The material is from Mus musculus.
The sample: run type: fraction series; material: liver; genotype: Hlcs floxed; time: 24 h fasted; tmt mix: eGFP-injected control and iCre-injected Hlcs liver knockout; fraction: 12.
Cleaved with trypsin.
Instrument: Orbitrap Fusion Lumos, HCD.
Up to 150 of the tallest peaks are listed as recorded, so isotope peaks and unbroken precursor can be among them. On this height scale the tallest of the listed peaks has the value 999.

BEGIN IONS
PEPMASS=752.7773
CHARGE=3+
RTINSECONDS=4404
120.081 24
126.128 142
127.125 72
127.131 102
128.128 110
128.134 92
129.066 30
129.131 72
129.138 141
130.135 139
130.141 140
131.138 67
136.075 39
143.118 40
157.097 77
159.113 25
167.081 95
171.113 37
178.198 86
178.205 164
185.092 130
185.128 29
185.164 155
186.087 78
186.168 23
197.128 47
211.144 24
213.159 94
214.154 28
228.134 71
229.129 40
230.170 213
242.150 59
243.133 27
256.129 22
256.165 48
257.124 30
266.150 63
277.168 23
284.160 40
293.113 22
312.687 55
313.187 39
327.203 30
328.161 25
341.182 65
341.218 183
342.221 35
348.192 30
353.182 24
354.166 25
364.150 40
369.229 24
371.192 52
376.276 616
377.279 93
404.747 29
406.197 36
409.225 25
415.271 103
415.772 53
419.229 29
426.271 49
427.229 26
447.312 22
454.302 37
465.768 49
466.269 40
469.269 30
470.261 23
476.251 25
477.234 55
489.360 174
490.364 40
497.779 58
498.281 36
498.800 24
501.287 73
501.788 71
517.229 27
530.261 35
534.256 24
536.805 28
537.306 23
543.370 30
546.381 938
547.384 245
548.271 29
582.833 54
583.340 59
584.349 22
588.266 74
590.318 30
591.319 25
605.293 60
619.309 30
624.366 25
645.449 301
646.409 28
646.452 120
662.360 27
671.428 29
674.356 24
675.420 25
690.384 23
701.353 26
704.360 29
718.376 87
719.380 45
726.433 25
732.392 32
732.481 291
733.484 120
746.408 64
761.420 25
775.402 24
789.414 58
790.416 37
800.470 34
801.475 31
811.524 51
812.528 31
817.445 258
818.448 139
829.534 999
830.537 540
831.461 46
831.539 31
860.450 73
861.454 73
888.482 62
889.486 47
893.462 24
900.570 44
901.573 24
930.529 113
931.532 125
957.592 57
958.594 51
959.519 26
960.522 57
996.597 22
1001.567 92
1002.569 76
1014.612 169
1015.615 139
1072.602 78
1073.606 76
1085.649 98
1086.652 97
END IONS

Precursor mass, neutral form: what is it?
The m/z less the proton mass (1.00728), all multiplied by 3, is 2255.310 Da.

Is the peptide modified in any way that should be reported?
Affirmative: a TMT 6/10/11-plex tag on K21.

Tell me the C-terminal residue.
Lysine [K].

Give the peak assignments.
- 376.276: y1
- 489.360: y2
- 546.381: y3
- 645.449: y4
- 732.481: y5
- 829.534: y6
- 415.271: y6^2
- 900.570: y7
- 957.592: y8
- 1014.612: y9
- 1085.649: y10
- 213.159: b2
- 341.218: b3
- 454.302: b4
- 583.340: b5
- 746.408: b6
- 817.445: b7
- 930.529: b8
- 1001.567: b9
- 1072.602: b10
- 811.524: y6-H2O
- 996.597: y9-H2O
- 498.800: y9-H2O^2
- 185.164: a2
- 129.066: int(AG)
- 143.118: int(AV-CO)
- 157.097: int(VG)
- 167.081: int(PS-H2O)
- 171.113: int(AV)
- 185.092: int(PS)
- 185.128: int(AL)
- 186.087: int(AGG)
- 214.154: int(QI-CO)
- 228.134: int(VQ)
- 242.150: int(QI)
- 243.133: int(IE)
- 256.129: int(APS)
- 256.165: int(ALA)
- 257.124: int(AGGA)
- 266.150: int(PSV-H2O)
- 284.160: int(PSV)
- 293.113: int(EY)
- 313.187: int(AAVA)
- 327.203: int(ALAA)
- 341.182: int(PSVG)
- 348.192: int(YAL)
- 353.182: int(QIE-H2O)
- 364.150: int(EYA)
- 371.192: int(QIE)
- 406.197: int(IEY)
- 419.229: int(YALA)
- 470.261: int(VQIE)
- 477.234: int(IEYA)
- 534.256: int(QIEY)
- 136.075: imm(Y)
- 230.170: whole tag
- 126.128: reporter
- 127.125: reporter
- 127.131: reporter
- 128.128: reporter
- 128.134: reporter
- 129.131: reporter
- 129.138: reporter
- 130.135: reporter
- 130.141: reporter
- 131.138: reporter
- 186.168: a2 isotope
- 342.221: b3 isotope
- 377.279: y1 isotope
- 415.772: y6^2 isotope
- 490.364: y2 isotope
- 547.384: y3 isotope
- 584.349: b5 isotope
- 646.452: y4 isotope
- 733.484: y5 isotope
- 812.528: y6-H2O isotope
- 818.448: b7 isotope
- 830.537: y6 isotope
- 831.539: y6 2nd isotope
- 901.573: y7 isotope
- 931.532: b8 isotope
- 958.594: y8 isotope
- 1002.569: b9 isotope
- 1015.615: y9 isotope
- 1073.606: b10 isotope
- 1086.652: y10 isotope

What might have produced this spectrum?
LVQIEYALAAVAGGAPSVGIK(+229.16) - 0.99

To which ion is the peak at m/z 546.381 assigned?
mz=546.381; ion=y3; description=the last 3 residues (GIK), charge 1+

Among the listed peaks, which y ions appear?
y1, y2, y3, y4, y5, y6, y7, y8, y9 and y10.